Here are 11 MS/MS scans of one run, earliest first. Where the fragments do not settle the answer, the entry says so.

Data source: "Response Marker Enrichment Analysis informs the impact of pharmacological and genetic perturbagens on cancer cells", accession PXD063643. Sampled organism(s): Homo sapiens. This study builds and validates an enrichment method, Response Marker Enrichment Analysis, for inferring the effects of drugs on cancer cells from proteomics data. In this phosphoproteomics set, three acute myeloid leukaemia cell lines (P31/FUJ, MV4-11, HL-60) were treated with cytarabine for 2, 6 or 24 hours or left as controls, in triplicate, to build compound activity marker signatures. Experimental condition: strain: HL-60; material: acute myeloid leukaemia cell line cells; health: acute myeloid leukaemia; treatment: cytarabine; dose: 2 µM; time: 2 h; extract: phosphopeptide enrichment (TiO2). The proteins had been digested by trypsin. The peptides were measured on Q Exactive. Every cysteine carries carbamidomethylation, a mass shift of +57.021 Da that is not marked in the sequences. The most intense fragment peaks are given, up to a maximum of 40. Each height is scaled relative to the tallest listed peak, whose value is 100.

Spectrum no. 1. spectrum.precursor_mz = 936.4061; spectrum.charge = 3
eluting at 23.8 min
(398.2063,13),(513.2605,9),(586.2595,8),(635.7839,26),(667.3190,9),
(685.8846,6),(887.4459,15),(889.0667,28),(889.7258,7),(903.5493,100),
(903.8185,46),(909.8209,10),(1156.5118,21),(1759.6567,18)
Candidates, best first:
- RATS[Phospho]PSSSVSGDFDDGHHSVSTPGPSR (uncertain)
Annotation: 667.3190 -> y13²⁺, 887.4459 -> y9, 1156.5118 -> y23²⁺

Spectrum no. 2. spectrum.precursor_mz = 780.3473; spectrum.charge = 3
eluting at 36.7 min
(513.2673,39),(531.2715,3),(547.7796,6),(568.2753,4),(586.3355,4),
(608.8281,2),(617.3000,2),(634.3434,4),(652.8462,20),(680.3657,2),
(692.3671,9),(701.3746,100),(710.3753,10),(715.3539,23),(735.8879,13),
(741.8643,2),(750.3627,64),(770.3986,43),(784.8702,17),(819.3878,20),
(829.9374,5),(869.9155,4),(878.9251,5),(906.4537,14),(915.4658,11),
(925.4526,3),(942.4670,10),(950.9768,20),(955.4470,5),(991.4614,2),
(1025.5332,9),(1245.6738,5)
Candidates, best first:
- ELAGNTSS[Phospho]PPLS[Phospho]PGRPSPMQR (probable)
Formula: C91H153N29O37P2S
Share of listed intensity explained: 59%
Order not fixed by the main ion series: E1-S8, P9-S12, P13-R15, P16-S17, P18-R21
Annotation: 513.2673 -> y9²⁺, 531.2715 -> y4, 547.7796 -> y10-H3PO4²⁺, 568.2753 -> b6-H2O, 652.8462 -> y12-H3PO4²⁺, 701.3746 -> y13-H3PO4²⁺, 715.3539 -> y6, 750.3627 -> y13²⁺, 784.8702 -> y14-H3PO4²⁺, 1025.5332 -> y9

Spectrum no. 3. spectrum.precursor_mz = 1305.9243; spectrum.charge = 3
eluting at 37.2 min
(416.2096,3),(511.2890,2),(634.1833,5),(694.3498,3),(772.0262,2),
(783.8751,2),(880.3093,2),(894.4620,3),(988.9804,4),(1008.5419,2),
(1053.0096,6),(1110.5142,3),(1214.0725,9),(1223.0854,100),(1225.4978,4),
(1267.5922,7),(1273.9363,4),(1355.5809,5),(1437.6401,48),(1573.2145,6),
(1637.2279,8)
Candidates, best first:
- SGSALLQS[Phospho]QSSTEDPKDEPAELKPDSEDLSSQSSASK (outside chance)
- SGSALLQSQS[Phospho]STEDPKDEPAELKPDSEDLSSQSSASK (outside chance)
- SGSALLQSQSS[Phospho]TEDPKDEPAELKPDSEDLSSQSSASK (outside chance)
- SGSALLQSQSST[Phospho]EDPKDEPAELKPDSEDLSSQSSASK (outside chance)
Annotation (top candidate): 416.2096 -> b5, 511.2890 -> b6-H2O, 694.3498 -> y7, 894.4620 -> y9, 1053.0096 -> y20²⁺, 1110.5142 -> y21²⁺, 1214.0725 -> y23-H2O²⁺, 1223.0854 -> y23²⁺, 1437.6401 -> y14

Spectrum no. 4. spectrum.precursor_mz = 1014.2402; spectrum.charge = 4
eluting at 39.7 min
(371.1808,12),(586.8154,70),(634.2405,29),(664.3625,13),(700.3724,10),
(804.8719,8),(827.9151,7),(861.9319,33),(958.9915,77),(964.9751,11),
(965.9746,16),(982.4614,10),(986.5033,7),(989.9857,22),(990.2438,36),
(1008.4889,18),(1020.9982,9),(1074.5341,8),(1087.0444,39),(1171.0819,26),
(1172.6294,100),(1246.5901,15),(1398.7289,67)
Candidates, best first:
- LEQPEEDKYSKPTAPAPSAPPS[Phospho]PSAPEPPKADLFEQK (uncertain)
- LEQPEEDKYSKPTAPAPSAPPSPS[Phospho]APEPPKADLFEQK (outside chance)
Annotation (top candidate): 586.8154 -> y10²⁺, 664.3625 -> y5, 861.9319 -> y16-H3PO4²⁺, 958.9915 -> y18-H3PO4²⁺, 1171.0819 -> y22²⁺, 1172.6294 -> y10, 1246.5901 -> y24-NH3²⁺, 1398.7289 -> y12

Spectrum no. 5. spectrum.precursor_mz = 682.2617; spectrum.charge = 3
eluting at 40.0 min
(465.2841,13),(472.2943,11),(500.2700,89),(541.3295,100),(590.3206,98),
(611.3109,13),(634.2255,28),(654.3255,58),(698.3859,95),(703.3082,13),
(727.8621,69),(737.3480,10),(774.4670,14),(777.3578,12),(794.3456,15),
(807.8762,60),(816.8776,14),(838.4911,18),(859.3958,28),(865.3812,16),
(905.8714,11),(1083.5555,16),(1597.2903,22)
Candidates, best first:
- M[Oxidation]SCFS[Phospho]RPSMS[Phospho]PTPLDR (outside chance)
- M[Oxidation]S[Phospho]CFSRPSMS[Phospho]PTPLDR (outside chance)
- M[Oxidation]SCFSRPS[Phospho]MS[Phospho]PTPLDR (outside chance)
Annotation (top candidate): 698.3859 -> y6, 703.3082 -> y12-H3PO4²⁺, 865.3812 -> y7, 905.8714 -> y14²⁺

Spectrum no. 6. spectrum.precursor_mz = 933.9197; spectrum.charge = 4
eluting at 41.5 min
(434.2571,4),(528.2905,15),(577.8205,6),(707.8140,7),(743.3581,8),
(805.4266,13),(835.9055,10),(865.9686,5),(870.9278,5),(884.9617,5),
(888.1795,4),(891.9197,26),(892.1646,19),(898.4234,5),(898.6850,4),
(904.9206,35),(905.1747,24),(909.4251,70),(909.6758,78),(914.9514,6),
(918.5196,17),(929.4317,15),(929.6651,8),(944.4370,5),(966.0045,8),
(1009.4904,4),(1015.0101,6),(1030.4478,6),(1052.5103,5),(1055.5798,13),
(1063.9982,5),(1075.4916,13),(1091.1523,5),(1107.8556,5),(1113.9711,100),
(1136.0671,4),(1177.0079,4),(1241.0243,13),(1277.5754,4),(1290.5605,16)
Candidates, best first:
- S[Phospho]PEGEQEDRPGLHAYEKEDSDEVHLEELSLSK (probable)
Formula: C154H239N42O64P
Share of listed intensity explained: 51%
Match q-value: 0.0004
Order not fixed by the main ion series: P2-A14, Y15-E22, E26-L28, S29-K32
Annotation: 434.2571 -> y4, 528.2905 -> y9²⁺, 577.8205 -> y10²⁺, 707.8140 -> b13-H3PO4²⁺, 805.4266 -> y7, 892.1646 -> y31⁴⁺, 909.4251 -> prec-H3PO4⁴⁺, 909.6758 -> prec-H3PO4⁴⁺ isotope, 918.5196 -> y8, 929.4317 -> prec-H2O⁴⁺, 929.6651 -> prec-NH3⁴⁺, 1055.5798 -> y9, 1075.4916 -> y18²⁺, 1241.0243 -> b22-H3PO4²⁺, 1277.5754 -> b12-H3PO4, 1290.5605 -> b23-H3PO4²⁺

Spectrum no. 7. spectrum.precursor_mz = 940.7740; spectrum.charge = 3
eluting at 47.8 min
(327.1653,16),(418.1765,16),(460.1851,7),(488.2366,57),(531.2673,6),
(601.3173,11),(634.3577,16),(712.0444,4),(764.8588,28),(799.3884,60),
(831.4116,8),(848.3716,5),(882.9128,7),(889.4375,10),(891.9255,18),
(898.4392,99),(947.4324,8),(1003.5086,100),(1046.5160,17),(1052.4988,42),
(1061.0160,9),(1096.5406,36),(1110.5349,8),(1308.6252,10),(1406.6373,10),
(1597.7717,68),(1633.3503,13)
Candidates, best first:
- SAVCIADPLPTPS[Phospho]QEKSQTELPDEK (favoured)
- SAVCIADPLPTPSQEKS[Phospho]QTELPDEK (outside chance)
Annotation (top candidate): 418.1765 -> b4, 460.1851 -> internal CIAD, 488.2366 -> y4, 531.2673 -> b5, 601.3173 -> y5, 799.3884 -> y14-H3PO4²⁺, 831.4116 -> y7, 848.3716 -> y14²⁺, 898.4392 -> y16-H3PO4²⁺, 947.4324 -> y16²⁺, 1003.5086 -> y18-H3PO4²⁺, 1046.5160 -> y9, 1052.4988 -> y18²⁺, 1061.0160 -> y19-H3PO4²⁺, 1096.5406 -> y20-H3PO4²⁺, 1597.7717 -> y14-H3PO4

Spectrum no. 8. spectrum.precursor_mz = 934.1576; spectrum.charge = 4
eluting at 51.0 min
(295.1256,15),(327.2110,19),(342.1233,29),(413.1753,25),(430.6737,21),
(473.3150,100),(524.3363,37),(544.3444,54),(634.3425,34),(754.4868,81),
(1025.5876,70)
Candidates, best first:
- YMAENPTAGVVQEEEEDNLEYDS[Phospho]DGNPIAPTKK (outside chance)
- YMAENPTAGVVQEEEEDNLEY[Phospho]DSDGNPIAPTKK (outside chance)
- YMAENPT[Phospho]AGVVQEEEEDNLEYDSDGNPIAPTKK (outside chance)
- Y[Phospho]MAENPTAGVVQEEEEDNLEYDSDGNPIAPTKK (outside chance)
Annotation (top candidate): 473.3150 -> y4, 544.3444 -> y5, 754.4868 -> y7

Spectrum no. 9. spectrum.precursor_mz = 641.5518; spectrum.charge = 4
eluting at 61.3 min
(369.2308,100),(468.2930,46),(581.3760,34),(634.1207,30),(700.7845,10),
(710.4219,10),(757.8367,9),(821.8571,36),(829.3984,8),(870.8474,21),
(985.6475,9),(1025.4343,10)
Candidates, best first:
- LEPVS[Phospho]PPS[Phospho]PPHTDPELELVPPR (uncertain)
- LEPVS[Phospho]PPSPPHT[Phospho]DPELELVPPR (outside chance)
- LEPVSPPS[Phospho]PPHT[Phospho]DPELELVPPR (outside chance)
Annotation (top candidate): 369.2308 -> y3, 468.2930 -> y4, 581.3760 -> y5, 710.4219 -> y6, 821.8571 -> b15-H3PO4²⁺, 870.8474 -> b15²⁺

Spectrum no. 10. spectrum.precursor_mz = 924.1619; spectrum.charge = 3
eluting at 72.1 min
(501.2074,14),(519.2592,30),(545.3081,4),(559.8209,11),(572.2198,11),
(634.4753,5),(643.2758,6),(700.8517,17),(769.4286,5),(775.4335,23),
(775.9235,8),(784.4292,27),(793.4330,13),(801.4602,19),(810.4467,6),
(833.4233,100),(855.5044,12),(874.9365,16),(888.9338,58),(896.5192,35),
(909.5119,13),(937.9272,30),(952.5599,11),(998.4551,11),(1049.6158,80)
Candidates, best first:
- LLQQQQAVPVPPAPSS[Phospho]PPPLWAGLAK (probable)
- LLQQQQAVPVPPAPS[Phospho]SPPPLWAGLAK (outside chance)
Formula: C126H201N32O36P
Share of listed intensity explained: 49%
Order not fixed by the main ion series: L1-A7, P9-V10, P11-A13, P14-S16, P19-K26
Annotation (top candidate): 559.8209 -> y11-H3PO4²⁺, 700.8517 -> y13²⁺, 784.4292 -> y16-H3PO4²⁺, 810.4467 -> b7, 833.4233 -> y16²⁺, 855.5044 -> y8, 909.5119 -> b8, 952.5599 -> y9, 1049.6158 -> y10

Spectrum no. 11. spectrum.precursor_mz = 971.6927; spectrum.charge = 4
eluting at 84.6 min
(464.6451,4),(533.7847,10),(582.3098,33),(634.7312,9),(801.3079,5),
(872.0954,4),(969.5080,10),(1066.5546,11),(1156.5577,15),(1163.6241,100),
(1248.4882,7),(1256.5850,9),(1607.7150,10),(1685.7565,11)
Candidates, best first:
- SVNEDDNPPS[Phospho]PIGGDMMDSLISQLQPPPQQQPFPK (outside chance)
- SVNEDDNPPSPIGGDMMDSLIS[Phospho]QLQPPPQQQPFPK (outside chance)
- SVNEDDNPPSPIGGDMMDS[Phospho]LISQLQPPPQQQPFPK (outside chance)
- S[Phospho]VNEDDNPPSPIGGDMMDSLISQLQPPPQQQPFPK (outside chance)
Annotation (top candidate): 533.7847 -> y9²⁺, 582.3098 -> y10²⁺, 969.5080 -> y8, 1066.5546 -> y9, 1163.6241 -> y10